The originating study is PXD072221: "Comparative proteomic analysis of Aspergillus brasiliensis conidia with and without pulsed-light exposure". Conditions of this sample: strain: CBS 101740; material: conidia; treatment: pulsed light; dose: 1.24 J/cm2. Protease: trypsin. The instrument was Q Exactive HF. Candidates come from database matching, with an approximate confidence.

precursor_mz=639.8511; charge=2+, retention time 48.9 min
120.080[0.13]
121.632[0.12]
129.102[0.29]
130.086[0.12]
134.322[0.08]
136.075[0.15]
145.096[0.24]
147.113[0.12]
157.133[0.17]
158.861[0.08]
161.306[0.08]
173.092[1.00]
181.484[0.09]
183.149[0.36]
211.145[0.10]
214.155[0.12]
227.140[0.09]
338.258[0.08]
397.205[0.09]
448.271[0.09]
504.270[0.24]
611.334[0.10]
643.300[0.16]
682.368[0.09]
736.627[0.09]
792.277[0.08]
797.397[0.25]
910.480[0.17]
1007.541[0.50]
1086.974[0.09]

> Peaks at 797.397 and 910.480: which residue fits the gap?
The match is leucine or isoleucine (L/I): gap 113.083, residue mass 113.084.

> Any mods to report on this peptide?
No modification to report.

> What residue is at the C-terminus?
Lysine, K.

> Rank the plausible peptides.
TAVPLDAYTISK
Probability correct: 0.99

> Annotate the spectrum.
| m/z | ion |
|---|---|
| 173.092 | b2 |
| 1007.541 | y9 |
| 129.102 | y1-H2O |
| 797.397 | y7 |
| 504.270 | y9++ |
| 145.096 | a2 |
| 910.480 | y8 |
| 136.075 | imm Y |
| 147.113 | y1 |
| 130.086 | y1-NH3 |
| 611.334 | y5 |
| 448.271 | y4 |
| 397.205 | internal PLDA |
| 682.368 | y6 |

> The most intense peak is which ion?
The ion b2 accounts for m/z 173.092: the first 2 residues (TA), charge 1+.

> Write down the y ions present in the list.
y1, y4, y5, y6, y7, y8 and y9.

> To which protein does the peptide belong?
Uncharacterized protein (ASPBRDRAFT_78426, A0A1L9U7X2), residues 189 to 200.